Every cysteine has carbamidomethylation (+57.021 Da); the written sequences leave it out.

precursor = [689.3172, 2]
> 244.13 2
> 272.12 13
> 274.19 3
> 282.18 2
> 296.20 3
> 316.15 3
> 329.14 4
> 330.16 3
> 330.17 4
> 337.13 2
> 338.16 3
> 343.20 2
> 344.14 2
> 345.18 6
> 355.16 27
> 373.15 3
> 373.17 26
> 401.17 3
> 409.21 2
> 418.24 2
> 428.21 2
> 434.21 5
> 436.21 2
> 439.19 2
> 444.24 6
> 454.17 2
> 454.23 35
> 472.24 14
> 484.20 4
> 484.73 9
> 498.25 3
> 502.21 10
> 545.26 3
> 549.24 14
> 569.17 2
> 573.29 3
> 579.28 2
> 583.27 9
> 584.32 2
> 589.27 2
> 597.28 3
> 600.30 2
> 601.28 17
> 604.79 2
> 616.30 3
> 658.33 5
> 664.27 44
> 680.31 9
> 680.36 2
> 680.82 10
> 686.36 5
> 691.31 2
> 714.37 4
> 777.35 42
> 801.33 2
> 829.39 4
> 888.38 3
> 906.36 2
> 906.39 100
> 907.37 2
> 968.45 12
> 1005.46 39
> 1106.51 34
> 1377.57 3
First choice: GDVTVELDDCVR (prob. 99%)
Calculated monoisotopic mass: 1376.6242 Da | Error: -3.2 ppm | Bond coverage: 8 of 11 | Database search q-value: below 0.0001 | Protein match: Sulfatase (Amuc_0121, B2ULS2) | Stretches of unproven order: G1-V3, V11-R12
Identified fragments: a3 (244.13); b3 (272.12); y2 (274.19); internal-TVE (330.17); internal-LDD (344.14); a4 (345.18); b4-H2O (355.16); b4 (373.17); y3 (434.21); a5 (444.24); b5-H2O (454.23); b5 (472.24); y4 (549.24); b6-H2O (583.27); b6 (601.28); y5 (664.27); prec-H2O 2+ (680.31); prec-H2O 2+ isotope (680.82); a7 (686.36); b7 (714.37); y6 (777.35); b8 (829.39); y7-H2O (888.38); y7 (906.39); y8 (1005.46); y9 (1106.51)

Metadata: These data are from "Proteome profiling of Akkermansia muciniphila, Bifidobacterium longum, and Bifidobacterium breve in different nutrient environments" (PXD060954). Sample: Akkermansia muciniphila ATCC BAA-835. Sample details: strain: ATCC BAA-835; treatment: monoculture; medium: BHI base medium; material: cell pellet; time: 24 h. Digestion protease: trypsin. MS/MS acquired on timsTOF Pro.